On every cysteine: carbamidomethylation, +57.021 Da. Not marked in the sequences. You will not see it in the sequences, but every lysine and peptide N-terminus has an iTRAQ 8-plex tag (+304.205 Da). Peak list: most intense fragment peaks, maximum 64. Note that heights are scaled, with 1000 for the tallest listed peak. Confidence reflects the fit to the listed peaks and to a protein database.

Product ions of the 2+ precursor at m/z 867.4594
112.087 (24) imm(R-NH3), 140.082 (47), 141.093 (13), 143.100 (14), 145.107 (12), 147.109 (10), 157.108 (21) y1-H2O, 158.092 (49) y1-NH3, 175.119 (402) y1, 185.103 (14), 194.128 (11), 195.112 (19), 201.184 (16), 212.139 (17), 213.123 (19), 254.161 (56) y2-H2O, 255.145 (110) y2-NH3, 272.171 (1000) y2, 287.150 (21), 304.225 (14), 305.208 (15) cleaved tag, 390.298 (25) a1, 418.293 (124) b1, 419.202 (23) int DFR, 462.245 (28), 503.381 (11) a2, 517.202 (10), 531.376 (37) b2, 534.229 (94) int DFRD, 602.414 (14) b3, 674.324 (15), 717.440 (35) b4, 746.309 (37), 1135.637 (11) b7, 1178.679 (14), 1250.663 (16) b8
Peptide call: LIADFRDDPDPR, 99%
Modified residues: only the fixed ones; Chemical formula: C69[13C]7H120N21[15N]O24; Monoisotopic mass: 1732.9051 Da; Precursor error: -0.5 ppm; Source protein: Aspartate aminotransferase, cytoplasmic (Got1, P13221); Position in protein: 21-32; Measured neutral mass: 1732.904 Da; Order not shown by the fragments: F5-D7, P9-D10

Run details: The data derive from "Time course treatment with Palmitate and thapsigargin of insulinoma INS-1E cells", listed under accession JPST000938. In terms of species, the sample is from Rattus rattus. The protease here was trypsin. Fragment spectra were generated by HCD and measured on LTQ Orbitrap Velos.